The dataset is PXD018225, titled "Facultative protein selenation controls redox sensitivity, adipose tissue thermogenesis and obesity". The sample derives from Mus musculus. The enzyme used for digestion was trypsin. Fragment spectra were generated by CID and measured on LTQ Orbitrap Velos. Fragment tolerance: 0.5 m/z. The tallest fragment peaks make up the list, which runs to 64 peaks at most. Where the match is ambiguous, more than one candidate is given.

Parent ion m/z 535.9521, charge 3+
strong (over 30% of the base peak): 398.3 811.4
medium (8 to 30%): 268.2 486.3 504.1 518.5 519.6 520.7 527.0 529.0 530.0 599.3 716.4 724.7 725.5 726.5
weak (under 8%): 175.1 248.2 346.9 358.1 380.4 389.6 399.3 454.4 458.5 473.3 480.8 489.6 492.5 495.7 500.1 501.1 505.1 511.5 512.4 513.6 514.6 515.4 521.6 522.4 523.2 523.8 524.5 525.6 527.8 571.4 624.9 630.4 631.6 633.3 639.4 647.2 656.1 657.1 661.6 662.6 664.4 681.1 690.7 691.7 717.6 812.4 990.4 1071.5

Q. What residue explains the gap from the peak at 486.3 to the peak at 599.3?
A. For a gap of 113.0, the match is leucine or isoleucine (L/I), with residue mass 113.1.

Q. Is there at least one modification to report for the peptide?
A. Yes. To be listed: a TMT 6/10/11-plex tag on the N-terminus.

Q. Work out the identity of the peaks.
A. 175.1: y1 +R; 268.2: y4^2+ +FGR; 664.4: y5 +E; 398.3: y6^2+ +M; 504.1: y8^2+ +PD; 624.9: y10^2+ +QL; 358.1: b1 +(+229.16)-Q; 486.3: b2 +Q; 599.3: b3 +L; 811.4: b5 +PD; 1071.5: b7 +ME; 716.4: b10^2+ +FGR; 571.4: a3; 530.0: parent-18^3+; 812.4: b5 13C

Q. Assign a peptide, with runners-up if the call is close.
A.
#1 (+229.16)-QQLPDMEFGRR (0.99)

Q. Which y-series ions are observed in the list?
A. y1, y4, y5, y6, y8 and y10.

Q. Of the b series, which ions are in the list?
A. b1, b2, b3, b5, b7 and b10.

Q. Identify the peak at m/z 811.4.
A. m/z 811.4 = b5; the first 5 residues (QQLPD), charge 1+.